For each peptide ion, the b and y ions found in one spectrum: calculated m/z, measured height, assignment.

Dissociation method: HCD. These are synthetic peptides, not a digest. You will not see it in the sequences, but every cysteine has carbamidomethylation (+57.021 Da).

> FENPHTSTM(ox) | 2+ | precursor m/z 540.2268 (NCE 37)
166.0532 100 y1
267.1009 26 y2
277.1183 80 b2
354.1329 10 y3
391.1612 13 b3
455.1806 22 y4
592.2396 68 y5
689.2923 62 y6
803.3352 12 y7
932.3778 9 y8

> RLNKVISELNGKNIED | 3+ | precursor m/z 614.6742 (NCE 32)
134.0448 100 y1
263.0874 15 y2
306.2030 51 b5^2+
362.7451 54 b6^2+
406.2610 14 b7^2+
470.7823 48 b8^2+
512.3303 69 b4
527.3244 65 b9^2+
611.3987 78 b5
612.8566 23 b11^2+
675.3308 49 y6
676.9041 56 b12^2+
733.9255 81 b13^2+
789.3737 50 y7
854.9888 26 b15^2+
902.4578 31 y8
940.5574 28 b8
1053.6415 18 b9
1118.5323 25 y10

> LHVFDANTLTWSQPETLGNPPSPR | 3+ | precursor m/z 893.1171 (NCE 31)
175.1190 4 y1
251.1503 18 b2
272.1717 7 y2
277.1583 7 y5^2+
350.2187 14 b3
359.2037 2 y3
449.7245 4 b8^2+
456.2565 9 y4
497.2871 3 b4
506.2665 1 b9^2+
553.3093 50 y5
556.7904 4 b10^2+
582.8040 14 y11^2+
612.3140 10 b5
667.3522 8 y6
683.3511 7 b6
724.3737 35 y7
797.3940 10 b7
837.4577 12 y8
898.4418 14 b8
938.5054 20 y9
1011.5258 14 b9
1067.5480 9 y10
1112.5735 13 b10
1164.6007 100 y11
1292.6593 5 y12
1298.6528 4 b11
1379.6914 8 y13
1385.6848 2 b12
1513.7434 5 b13
1565.7706 2 y14
1666.8184 1 y15

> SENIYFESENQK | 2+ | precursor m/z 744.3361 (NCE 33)
147.1128 22 y1
217.0819 75 b2
275.1714 9 y2
331.1248 100 b3
389.2143 27 y3
444.2089 20 b4
518.2569 13 y4
579.2773 6 y9^2+
605.2889 47 y5
734.3315 38 y6
881.4000 69 y7
1044.4633 80 y8
1157.5474 9 y9

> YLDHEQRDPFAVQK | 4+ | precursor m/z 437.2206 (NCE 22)
147.1128 3 y1
187.6235 2 y3^2+
223.1421 1 y4^2+
265.1239 2 b4^2+
275.1714 4 y2
277.1547 3 b2
329.6452 1 b5^2+
345.2027 1 y6^2+
353.1614 12 b8^3+
374.2398 9 y3
385.5124 3 b9^3+
406.5473 1 y10^3+
434.5352 3 b10^3+
445.2769 21 y4
452.2336 8 y11^3+
458.2142 2 b11^3+
480.7667 1 y8^2+
490.5759 65 y12^3+
491.2370 21 b12^3+
528.2706 100 y13^3+
529.2385 9 b8^2+
529.2405 9 b4
544.7960 4 y9^2+
577.7649 13 b9^2+
592.3453 1 y5
609.3173 5 y10^2+
651.2991 11 b10^2+
677.8467 2 y11^2+
686.8177 13 b11^2+
689.3981 6 y6
735.3602 1 y12^2+
736.3519 3 b12^2+
1057.4697 1 b8

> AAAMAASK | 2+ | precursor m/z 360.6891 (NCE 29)
143.0815 63 b2
147.1128 100 y1
214.1186 7 b3
234.1448 41 y2
305.1819 24 y3
345.1591 6 b4
376.2191 38 y4
507.2596 45 y5
578.2966 82 y6
649.3338 32 y7

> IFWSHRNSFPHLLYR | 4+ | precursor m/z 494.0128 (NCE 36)
175.1190 70 y1
261.1598 11 b2
338.1823 12 y2
351.2083 39 y5^2+
399.7347 39 y6^2+
451.2664 55 y3
564.3504 100 y4
571.6304 30 y13^3+
651.8569 8 y10^2+
720.3864 13 y11^2+
763.9024 83 y12^2+
798.4621 79 y6
856.9421 17 y13^2+

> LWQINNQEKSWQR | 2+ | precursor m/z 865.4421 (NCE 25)
175.1190 15 y1
300.1707 29 b2
303.1775 12 y2
428.2292 49 b3
489.2568 14 y3
541.3133 11 b4
576.2889 44 y4
595.2891 8 y9^2+
651.8311 25 y10^2+
655.3562 2 b5
704.3839 21 y5
715.8604 100 y11^2+
769.3992 5 b6
808.9000 41 y12^2+
833.4265 15 y6
897.4577 5 b7
961.4850 13 y7
1026.5004 8 b8
1075.5280 25 y8
1154.5953 7 b9
1189.5708 65 y9
1241.6273 6 b10
1302.6549 38 y10
1427.7067 3 b11
1430.7135 22 y11
1555.7653 7 b12

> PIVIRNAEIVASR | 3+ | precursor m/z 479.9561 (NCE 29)
175.1190 1 y1
211.1441 11 b2
216.6319 1 y4^2+
262.1510 1 y2
273.1739 1 y5^2+
290.2025 1 b5^2+
310.2125 2 b3
333.1881 5 y3
347.2239 1 b6^2+
382.7425 1 b7^2+
423.2966 1 b4
432.2565 7 y4
447.2638 5 b8^2+
503.8058 2 b9^2+
508.2858 3 y9^2+
545.3406 5 y5
553.3400 1 b10^2+
564.8278 15 y10^2+
579.3977 1 b5
614.3621 100 y11^2+
670.9041 37 y12^2+
674.3832 1 y6
693.4406 1 b6
745.4203 1 y7
764.4777 1 b7
859.4632 1 y8
893.5203 3 b8
1006.6044 1 b9

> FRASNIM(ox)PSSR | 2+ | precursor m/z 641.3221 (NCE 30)
175.1190 100 y1
262.1510 14 y2
304.1768 54 b2
446.2358 90 y4
567.7878 20 y10^2+
576.2889 21 b5
593.2712 19 y5
689.3729 22 b6
836.4083 90 b7
907.4302 20 y8
978.4673 67 y9

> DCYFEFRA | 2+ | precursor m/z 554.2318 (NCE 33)
246.1561 10 y2
276.0649 74 b2
335.1714 1 y5^2+
393.2245 72 y3
439.1282 4 b3
522.2671 46 y4
669.3355 100 y5
832.3988 89 y6
992.4294 1 y7

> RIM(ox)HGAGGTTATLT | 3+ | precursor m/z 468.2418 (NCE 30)
120.0655 100 y1
233.1496 20 y2
277.6470 17 b4^2+
306.1577 26 b5^2+
341.6763 13 b6^2+
370.1870 9 b7^2+
398.6978 17 b8^2+
417.2278 16 b3
449.2216 63 b9^2+
499.7455 70 b10^2+
535.2640 44 b11^2+
554.2867 18 b4
585.7878 21 b12^2+
611.3082 4 b5
642.3299 4 b13^2+
682.3453 12 b6
739.3668 5 b7
796.3882 9 b8
897.4360 9 b9

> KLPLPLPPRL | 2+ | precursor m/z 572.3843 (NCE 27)
132.1019 2 y1
242.1863 21 b2
288.2030 1 y2
339.2391 1 b3
346.7263 63 y6^2+
403.2683 5 y7^2+
451.7947 63 y8^2+
482.3085 20 y4
506.8369 1 b9^2+
508.3368 21 y9^2+
595.3926 3 y5
662.4600 3 b6
692.4454 100 y6
805.5294 6 y7
902.5822 96 y8
1015.6663 7 y9

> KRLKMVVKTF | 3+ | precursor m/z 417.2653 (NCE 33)
166.0863 100 y1
267.1339 12 y2
285.2033 13 b2
395.2289 19 y3
398.2874 31 b3
428.2835 17 b7^2+
494.2973 17 y4
526.3824 21 b4
855.5597 21 b7